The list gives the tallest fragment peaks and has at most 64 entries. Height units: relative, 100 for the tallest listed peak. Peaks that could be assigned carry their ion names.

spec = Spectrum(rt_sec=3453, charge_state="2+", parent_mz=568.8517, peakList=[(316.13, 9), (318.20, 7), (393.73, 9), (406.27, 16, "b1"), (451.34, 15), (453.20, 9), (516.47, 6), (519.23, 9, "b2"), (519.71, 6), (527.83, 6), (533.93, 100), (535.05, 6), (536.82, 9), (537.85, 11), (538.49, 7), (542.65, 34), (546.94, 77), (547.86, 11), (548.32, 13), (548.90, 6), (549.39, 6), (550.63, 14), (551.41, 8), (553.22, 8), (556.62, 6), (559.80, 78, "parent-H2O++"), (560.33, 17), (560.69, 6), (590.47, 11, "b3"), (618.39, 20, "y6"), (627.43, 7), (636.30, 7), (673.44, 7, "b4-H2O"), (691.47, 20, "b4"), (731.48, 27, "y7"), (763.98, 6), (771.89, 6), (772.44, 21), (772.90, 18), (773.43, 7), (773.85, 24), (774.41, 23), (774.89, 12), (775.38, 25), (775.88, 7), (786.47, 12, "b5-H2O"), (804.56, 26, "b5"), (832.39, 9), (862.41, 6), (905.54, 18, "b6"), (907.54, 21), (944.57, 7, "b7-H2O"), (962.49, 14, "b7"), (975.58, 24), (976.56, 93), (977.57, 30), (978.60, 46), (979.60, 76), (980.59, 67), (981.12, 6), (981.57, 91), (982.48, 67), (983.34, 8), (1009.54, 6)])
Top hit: [+304.2071]-TIATITGR
Conf.: confident, 99%
Other contenders: n/a
Formula: C43[13C]7H90N12[15N]2O15
Monoisotopic mass: 1135.6886 Da
Mass error: +0.3 ppm
Intensity explained: 19%
Cleavages seen: 7 of 7
Order not shown by the fragments: none

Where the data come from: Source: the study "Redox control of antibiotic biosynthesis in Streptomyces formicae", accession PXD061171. The analysed material came from Streptomyces formicae. The sample: material: whole-cell biomass; medium: SFM agar; time: 5 days growth. Proteins were proteolysed with trypsin. Measured on Orbitrap Eclipse (CID). Fragment tolerance: 0.5 m/z.